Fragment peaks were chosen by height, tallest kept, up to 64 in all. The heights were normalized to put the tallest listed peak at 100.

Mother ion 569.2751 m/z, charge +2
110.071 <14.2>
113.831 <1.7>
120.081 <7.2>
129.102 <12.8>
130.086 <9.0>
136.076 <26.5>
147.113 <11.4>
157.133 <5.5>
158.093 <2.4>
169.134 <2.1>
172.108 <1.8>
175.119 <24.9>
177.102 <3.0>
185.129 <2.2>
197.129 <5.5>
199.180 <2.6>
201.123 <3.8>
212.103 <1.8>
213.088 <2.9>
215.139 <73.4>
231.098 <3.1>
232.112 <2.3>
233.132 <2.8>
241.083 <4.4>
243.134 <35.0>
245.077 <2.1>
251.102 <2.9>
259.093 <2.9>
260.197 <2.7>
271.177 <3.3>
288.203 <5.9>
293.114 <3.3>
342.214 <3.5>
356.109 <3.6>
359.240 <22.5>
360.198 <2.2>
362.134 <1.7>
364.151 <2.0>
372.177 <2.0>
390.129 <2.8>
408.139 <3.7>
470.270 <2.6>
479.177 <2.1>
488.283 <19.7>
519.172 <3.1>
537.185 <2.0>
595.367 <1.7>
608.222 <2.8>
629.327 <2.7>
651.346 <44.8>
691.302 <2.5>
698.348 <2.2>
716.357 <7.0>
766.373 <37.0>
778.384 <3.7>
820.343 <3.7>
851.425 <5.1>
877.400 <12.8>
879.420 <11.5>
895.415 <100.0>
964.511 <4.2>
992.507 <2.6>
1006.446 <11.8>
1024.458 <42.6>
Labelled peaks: y1 +R 175.119, y2 +I 288.203, y3 +A 359.240, y4 +E 488.283, y5 +Y 651.346, y6 +D 766.373, y7 +E 895.415, y8 +E 1024.458, b2 +LE 243.134, b3 +E 372.177, y1-NH3 158.093, y2-NH3 271.177, y3-NH3 342.214, y4-H2O 470.270, y7-H2O 877.400, y8-H2O 1006.446, a2 215.139, internal-AI-CO 157.133, internal-AI 185.129, internal-EE-CO 231.098, internal-EE-H2O 241.083, internal-ED 245.077, internal-EE 259.093, internal-YE 293.114, internal-YEA 364.151, internal-EDY-H2O 390.129, internal-EDY 408.139, internal-DYEA 479.177, internal-EEDY 537.185, imm. Y 136.076
Likeliest peptide: LEEDYEAIR
ID confidence: 0.99
Alternatives: nothing close
PTMs: none | Chemical formula: C49H76N12O19 | Calculated monoisotopic mass: 1136.5350 Da | Intensity explained: 77% | Cleavages seen: 8 of 8 | Residues the ladder does not order: none

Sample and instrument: The digest was prepared with trypsin. The instrument in this experiment was Orbitrap Exploris 480; ions were fragmented by HCD.